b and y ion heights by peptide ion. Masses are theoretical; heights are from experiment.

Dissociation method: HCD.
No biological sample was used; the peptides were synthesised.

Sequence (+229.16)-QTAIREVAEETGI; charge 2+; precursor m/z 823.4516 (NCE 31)
    {132.102, 6} "y1"
    {189.123, 12} "y2"
    {290.171, 19} "y3"
    {358.229, 30} "b1"
    {419.214, 5} "y4"
    {459.276, 11} "b2"
    {464.774, 13} "b6²⁺"
    {514.309, 13} "b7²⁺"
    {530.314, 8} "b3"
    {549.827, 16} "b8²⁺"
    {614.348, 55} "b9²⁺"
    {619.293, 3} "y6"
    {643.398, 11} "b4"
    {678.870, 100} "b10²⁺"
    {729.393, 91} "b11²⁺"
    {757.904, 75} "b12²⁺"
    {799.499, 5} "b5"
    {928.541, 4} "b6"
    {1003.505, 5} "y9"
    {1027.610, 7} "b7"
    {1098.647, 3} "b8"
    {1116.589, 3} "y10"
    {1187.627, 6} "y11"
    {1227.689, 9} "b9"
    {1288.674, 15} "y12"
    {1356.732, 8} "b10"

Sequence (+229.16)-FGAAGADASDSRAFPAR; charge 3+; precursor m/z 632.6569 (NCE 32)
    {175.119, 18} "y1"
    {343.209, 5} "y3"
    {377.239, 5} "b1"
    {402.727, 100} "y7²⁺"
    {434.260, 2} "b2"
    {460.241, 1} "y8²⁺"
    {490.277, 2} "y4"
    {505.297, 5} "b3"
    {539.275, 64} "y10²⁺"
    {561.314, 6} "y5"
    {576.334, 5} "b4"
    {596.789, 1} "y11²⁺"
    {660.818, 2} "y13²⁺"
    {668.328, 3} "b12²⁺"
    {696.337, 3} "y14²⁺"
    {703.847, 2} "b13²⁺"
    {704.393, 3} "b6"
    {731.855, 1} "y15²⁺"
    {760.366, 8} "y16²⁺"
    {777.381, 8} "b14²⁺"
    {804.448, 1} "y7"
    {819.420, 23} "b7"
    {825.907, 1} "b15²⁺"
    {861.426, 13} "b16²⁺"
    {890.457, 2} "b8"
    {1092.516, 14} "b10"

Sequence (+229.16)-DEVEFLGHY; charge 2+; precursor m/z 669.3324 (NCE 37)
    {182.081, 1} "y1"
    {319.140, 27} "y2"
    {345.197, 10} "b1"
    {376.162, 12} "y3"
    {474.240, 24} "b2"
    {489.246, 3} "y4"
    {573.308, 25} "b3"
    {578.795, 2} "b8²⁺"
    {636.314, 2} "y5"
    {702.351, 100} "b4"
    {849.419, 76} "b5"
    {962.503, 31} "b6"
    {1019.525, 51} "b7"